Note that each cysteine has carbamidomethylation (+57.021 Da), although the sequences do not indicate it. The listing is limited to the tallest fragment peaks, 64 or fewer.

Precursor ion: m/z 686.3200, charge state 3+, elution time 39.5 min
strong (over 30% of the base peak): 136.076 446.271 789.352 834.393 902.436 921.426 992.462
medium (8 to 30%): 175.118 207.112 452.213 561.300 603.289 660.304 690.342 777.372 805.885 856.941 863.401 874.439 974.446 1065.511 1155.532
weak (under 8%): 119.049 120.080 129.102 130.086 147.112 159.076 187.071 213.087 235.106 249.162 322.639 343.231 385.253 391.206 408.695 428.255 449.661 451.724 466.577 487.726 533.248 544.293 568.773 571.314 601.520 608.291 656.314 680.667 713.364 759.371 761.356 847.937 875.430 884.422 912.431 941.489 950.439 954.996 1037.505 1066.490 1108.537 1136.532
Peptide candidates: {"RFSPDGELYASGSEDGTLR": "fairly high, 90%"}
Molecular formula: C87H133N25O33
Theoretical neutral mass: 2055.9498 Da
Explained intensity: 87%
Protein match: Serine-threonine kinase receptor-associated protein (STRAP, Q9Y3F4)
Protein positions: 272-290
Taxon: Homo sapiens
Observed mass: 2055.938 Da
Annotation: immonium F at 120.080; immonium Y at 136.076; internal AS at 159.076; y(1)+ at 175.118; internal GE at 187.071; internal FS-CO at 207.112; internal PD at 213.087; internal FS at 235.106; b(3)+ at 391.206; y(8)-H2O++ at 408.695; y(4)-H2O+ at 428.255; y(4)+ at 446.271; b(8)++ at 451.724; y(9)-H2O++ at 452.213; y(10)-H2O++ at 487.726; b(9)++ at 533.248; y(5)+ at 561.300; b(10)++ at 568.773; b(5)+ at 603.289; b(6)+ at 660.304; y(6)+ at 690.342; y(7)-H2O+ at 759.371; a(7)+ at 761.356; y(7)+ at 777.372; b(7)+ at 789.352; y(8)+ at 834.393; a(8)+ at 874.439; b(8)-H2O+ at 884.422; b(8)+ at 902.436; y(9)+ at 921.426; y(10)-H2O+ at 974.446; y(10)+ at 992.462; a(9)+ at 1037.505; b(9)+ at 1065.511; a(10)+ at 1108.537; b(10)+ at 1136.532; y(11)+ at 1155.532

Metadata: The sample originates from Homo sapiens. Precursors were fragmented using HCD.